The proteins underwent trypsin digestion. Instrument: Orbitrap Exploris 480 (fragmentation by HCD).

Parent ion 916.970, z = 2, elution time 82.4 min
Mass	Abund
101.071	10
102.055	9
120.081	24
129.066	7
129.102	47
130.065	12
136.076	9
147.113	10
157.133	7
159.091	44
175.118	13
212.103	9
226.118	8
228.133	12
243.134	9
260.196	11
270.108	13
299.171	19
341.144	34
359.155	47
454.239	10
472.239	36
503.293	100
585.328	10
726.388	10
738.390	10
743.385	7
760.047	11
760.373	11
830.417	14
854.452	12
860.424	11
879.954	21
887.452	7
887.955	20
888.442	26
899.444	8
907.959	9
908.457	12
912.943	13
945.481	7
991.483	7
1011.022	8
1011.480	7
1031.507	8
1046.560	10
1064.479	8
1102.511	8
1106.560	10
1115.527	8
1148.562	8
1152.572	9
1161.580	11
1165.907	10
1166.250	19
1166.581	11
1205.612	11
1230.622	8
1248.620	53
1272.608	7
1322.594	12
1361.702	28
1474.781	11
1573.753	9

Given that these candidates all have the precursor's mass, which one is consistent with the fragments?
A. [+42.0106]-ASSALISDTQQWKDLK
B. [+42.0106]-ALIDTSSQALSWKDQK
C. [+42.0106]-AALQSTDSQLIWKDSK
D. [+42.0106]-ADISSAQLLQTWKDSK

Answer: A
Match counts for b and y ions: 11 for A, 1 for B, 1 for C and 1 for D.

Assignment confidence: 0.99
Annotated peaks:
- 147.113: y1
- 260.196: y2
- 1046.560: y8
- 1161.580: y9
- 1248.620: y10
- 1361.702: y11
- 1474.781: y12
- 359.155: b4
- 472.239: b5
- 585.328: b6
- 1573.753: b14
- 129.102: y1-H2O
- 270.108: b3-H2O
- 341.144: b4-H2O
- 907.959: p-H2O++
- 908.457: p-NH3++
- 101.071: imm Q
- 159.091: imm W